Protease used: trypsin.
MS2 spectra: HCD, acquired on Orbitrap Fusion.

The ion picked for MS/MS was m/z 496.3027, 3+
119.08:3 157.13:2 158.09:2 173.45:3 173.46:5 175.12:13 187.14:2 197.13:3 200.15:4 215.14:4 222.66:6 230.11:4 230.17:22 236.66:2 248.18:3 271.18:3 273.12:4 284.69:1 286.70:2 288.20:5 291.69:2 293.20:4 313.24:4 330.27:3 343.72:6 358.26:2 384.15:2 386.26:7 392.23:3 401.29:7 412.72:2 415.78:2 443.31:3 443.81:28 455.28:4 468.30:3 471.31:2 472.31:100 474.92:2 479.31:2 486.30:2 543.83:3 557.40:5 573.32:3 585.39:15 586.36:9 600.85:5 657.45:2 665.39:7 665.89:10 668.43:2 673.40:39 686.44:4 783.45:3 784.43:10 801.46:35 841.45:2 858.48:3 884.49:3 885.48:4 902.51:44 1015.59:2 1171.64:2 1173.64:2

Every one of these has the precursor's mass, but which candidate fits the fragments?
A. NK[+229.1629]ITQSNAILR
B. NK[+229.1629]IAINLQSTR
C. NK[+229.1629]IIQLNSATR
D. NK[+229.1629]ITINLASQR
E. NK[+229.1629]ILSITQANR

Choice A, NK[+229.1629]ITQSNAILR. Matched b and y ions: 14 for A, 7 for B, 7 for C, 10 for D and 7 for E.

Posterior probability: 0.99
Annotation:
- 158.09: y(1)-17
- 175.12: y(1)
- 187.14: internal IT-28
- 197.13: internal IT-18
- 215.14: internal IT
- 230.11: internal TQ
- 230.17: intact tag
- 236.66: b(2)^2+
- 271.18: y(2)-17
- 273.12: internal SNA
- 284.69: b(3)-17^2+
- 288.20: y(2)
- 293.20: b(3)^2+
- 343.72: b(4)^2+
- 392.23: y(7)-18^2+
- 401.29: y(3)
- 455.28: b(2)-17
- 472.31: b(2)
- 557.40: a(3)
- 585.39: b(3)
- 586.36: y(5)
- 668.43: b(4)-18
- 673.40: y(6)
- 686.44: b(4)
- 783.45: y(7)-18
- 784.43: y(7)-17
- 801.46: y(7)
- 885.48: y(8)-17
- 902.51: y(8)
- 1015.59: y(9)